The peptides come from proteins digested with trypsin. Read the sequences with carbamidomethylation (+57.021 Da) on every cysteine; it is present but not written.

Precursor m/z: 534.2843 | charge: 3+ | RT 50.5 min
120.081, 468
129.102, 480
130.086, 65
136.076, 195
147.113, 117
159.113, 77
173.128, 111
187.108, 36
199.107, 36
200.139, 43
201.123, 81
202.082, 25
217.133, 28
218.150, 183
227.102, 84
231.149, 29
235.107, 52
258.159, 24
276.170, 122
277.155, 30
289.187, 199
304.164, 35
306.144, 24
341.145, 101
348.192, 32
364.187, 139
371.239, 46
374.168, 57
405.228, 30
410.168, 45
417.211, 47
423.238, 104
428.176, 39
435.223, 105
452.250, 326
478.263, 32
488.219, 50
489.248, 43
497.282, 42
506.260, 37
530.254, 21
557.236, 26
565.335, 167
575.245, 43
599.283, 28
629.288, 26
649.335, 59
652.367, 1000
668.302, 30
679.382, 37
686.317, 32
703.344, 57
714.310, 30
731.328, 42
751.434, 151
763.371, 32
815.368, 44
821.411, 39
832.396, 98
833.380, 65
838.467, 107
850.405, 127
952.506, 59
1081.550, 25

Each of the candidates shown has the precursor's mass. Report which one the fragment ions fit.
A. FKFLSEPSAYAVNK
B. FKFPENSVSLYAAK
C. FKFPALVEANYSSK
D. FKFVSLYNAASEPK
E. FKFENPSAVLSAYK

Candidate B.

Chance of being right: 99%
Fragment assignments: [(120.081, "imm F"), (129.102, "y1-H2O"), (130.086, "y1-NH3"), (136.076, "imm Y"), (147.113, "y1"), (159.113, "int(SV-CO)"), (187.108, "int(SV)"), (199.107, "int(PE-CO)"), (200.139, "y2-H2O"), (201.123, "y2-NH3"), (202.082, "int(NS)"), (218.150, "y2"), (227.102, "int(PE)"), (235.107, "int(YA)"), (258.159, "b2-H2O"), (276.170, "b2"), (277.155, "int(LY)"), (289.187, "y3"), (306.144, "int(YAA)"), (341.145, "int(PEN)"), (348.192, "int(LYA)"), (364.187, "int(SLY)"), (374.168, "int(FPE)"), (405.228, "b3-H2O"), (423.238, "b3"), (428.176, "int(PENS)"), (435.223, "y4-NH3"), (452.250, "y4"), (565.335, "y5"), (649.335, "b5"), (652.367, "y6"), (751.434, "y7"), (763.371, "b6"), (832.396, "b7-H2O"), (833.380, "b7-NH3"), (838.467, "y8"), (850.405, "b7"), (952.506, "y9"), (1081.550, "y10")]